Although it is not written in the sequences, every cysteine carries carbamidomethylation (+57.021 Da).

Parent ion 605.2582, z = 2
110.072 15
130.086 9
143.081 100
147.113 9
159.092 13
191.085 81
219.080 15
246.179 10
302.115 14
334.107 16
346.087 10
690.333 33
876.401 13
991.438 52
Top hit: SMDWVDDDVK
Est. probability: 99%
Next best: n/a
Modified residues: none
Error: -0.1 ppm
Intensity explained: 67%
Backbone bonds with an ion: 5 of 9
Source protein: Glycerol kinase GlpK (glpK, A0ACD4B1M4)
Residues: 495-504
Order taken from the database: S1-M2, V5-D8
Fragment ions:
147.11,y1
246.18,y2
690.33,y6
991.44,y8
219.08,b2
334.11,b3
130.09,y1-NH3
191.09,a2
302.12,internal DW
346.09,internal DDD
159.09,W immonium

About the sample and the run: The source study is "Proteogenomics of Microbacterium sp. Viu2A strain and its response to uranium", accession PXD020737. The sample derives from Microbacterium sp. Digest: trypsin. Tandem mass spectra were obtained on Q Exactive HF.